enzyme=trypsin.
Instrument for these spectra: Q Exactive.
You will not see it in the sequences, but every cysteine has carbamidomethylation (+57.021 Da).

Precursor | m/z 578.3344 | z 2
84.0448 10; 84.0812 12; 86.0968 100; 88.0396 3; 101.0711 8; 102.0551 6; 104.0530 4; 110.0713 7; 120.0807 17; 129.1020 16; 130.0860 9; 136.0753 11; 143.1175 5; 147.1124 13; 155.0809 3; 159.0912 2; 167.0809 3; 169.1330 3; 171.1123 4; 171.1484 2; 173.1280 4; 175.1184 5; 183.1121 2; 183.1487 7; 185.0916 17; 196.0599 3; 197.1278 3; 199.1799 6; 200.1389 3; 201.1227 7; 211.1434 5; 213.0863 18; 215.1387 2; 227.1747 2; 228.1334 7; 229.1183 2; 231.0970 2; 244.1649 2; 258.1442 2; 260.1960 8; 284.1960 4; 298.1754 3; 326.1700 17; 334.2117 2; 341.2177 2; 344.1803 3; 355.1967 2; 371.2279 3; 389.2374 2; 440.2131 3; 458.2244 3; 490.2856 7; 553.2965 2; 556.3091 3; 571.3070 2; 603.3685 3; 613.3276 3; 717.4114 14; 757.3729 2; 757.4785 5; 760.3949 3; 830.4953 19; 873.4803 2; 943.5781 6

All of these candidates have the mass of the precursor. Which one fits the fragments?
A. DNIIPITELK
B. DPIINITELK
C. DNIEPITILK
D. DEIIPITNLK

B
Matching the b and y ions to the spectrum gives 6 for A, 11 for B, 2 for C and 2 for D.

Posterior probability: 99%
Annotated peaks:
Imm-E-H2O: 84.04
Imm-K-NH3: 84.08
Imm-L/I: 86.10
a1: 88.04
Imm-E: 102.06
y1-H2O: 129.10
y1-NH3: 130.09
y1: 147.11
internal PI-CO: 183.15
a2: 185.09
internal IT-H2O: 197.13
internal II-CO: 199.18
internal IN-CO: 200.14
internal PI: 211.14
b2: 213.09
internal IT: 215.14
internal II: 227.17
internal IN: 228.13
internal TE: 231.10
y2: 260.20
a3: 298.18
b3: 326.17
internal IIN: 341.22
internal ITE: 344.18
y3-H2O: 371.23
y3: 389.24
internal NITE: 458.22
y4: 490.29
b5: 553.30
y5: 603.37
y6: 717.41
y7: 830.50
y8: 943.58